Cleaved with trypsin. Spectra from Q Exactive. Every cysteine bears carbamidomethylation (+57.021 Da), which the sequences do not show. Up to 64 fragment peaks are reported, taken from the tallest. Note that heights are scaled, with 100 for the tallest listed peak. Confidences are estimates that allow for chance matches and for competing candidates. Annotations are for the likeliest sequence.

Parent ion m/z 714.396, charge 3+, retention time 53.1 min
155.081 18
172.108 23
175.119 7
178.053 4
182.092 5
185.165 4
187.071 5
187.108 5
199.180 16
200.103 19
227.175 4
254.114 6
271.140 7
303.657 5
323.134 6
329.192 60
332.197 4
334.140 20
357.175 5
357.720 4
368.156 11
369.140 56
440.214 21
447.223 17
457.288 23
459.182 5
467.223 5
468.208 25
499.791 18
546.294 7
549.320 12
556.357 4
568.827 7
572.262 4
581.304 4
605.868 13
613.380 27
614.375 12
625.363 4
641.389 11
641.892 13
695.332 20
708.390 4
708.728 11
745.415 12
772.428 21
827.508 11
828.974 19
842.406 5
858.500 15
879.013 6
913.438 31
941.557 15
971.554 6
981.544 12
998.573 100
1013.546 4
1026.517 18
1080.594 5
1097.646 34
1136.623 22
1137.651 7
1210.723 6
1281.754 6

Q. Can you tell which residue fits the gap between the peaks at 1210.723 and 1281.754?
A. Gap: 71.031 | Match: alanine (A) | Residue mass: 71.037

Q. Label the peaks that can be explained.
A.
175.12 → y_1 +R
329.19 → y_3 +PG
457.29 → y_4 +K
556.36 → y_5 +V
613.38 → y_6 +G
357.72 → y_7^2+ +T
827.51 → y_8 +L
941.56 → y_9 +N
998.57 → y_10 +G
499.79 → y_10^2+
1097.65 → y_11 +V
549.32 → y_11^2+
1210.72 → y_12 +L
605.87 → y_12^2+
1281.75 → y_13 +A
641.39 → y_13^2+
772.43 → y_15^2+ +DF
828.97 → y_16^2+ +L
971.55 → y_19^2+ +ADV
200.10 → b_2 +QA
271.14 → b_3 +A
981.54 → y_10-17
182.09 → b_2-18
254.11 → b_3-17
368.16 → b_4-18
369.14 → b_4-17
467.22 → b_5-18
468.21 → b_5-17
581.30 → b_6-17
695.33 → b_7-18
842.41 → b_8-18
913.44 → b_9-18
1026.52 → b_10-18
172.11 → a_2
708.39 → prec-18^3+
708.73 → prec-17^3+
155.08 → internal-PG
187.07 → internal-AD
332.20 → internal-FAL
334.14 → internal-DFA
357.18 → internal-AADV
447.22 → internal-LDFA
641.89 → y_13^2+ M+1

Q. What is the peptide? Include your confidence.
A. QAADVLDFALVGNLTGVKPGR [99%]

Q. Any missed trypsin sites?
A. The peptide contains none.

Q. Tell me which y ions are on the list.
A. y1, y3, y4, y5, y6, y7, y8, y9, y10, y11, y12, y13, y15, y16 and y19.

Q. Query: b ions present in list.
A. b2 and b3.

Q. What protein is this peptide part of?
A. Aminomethyltransferase (gcvT, A0A9R0U761), residues 61 to 81.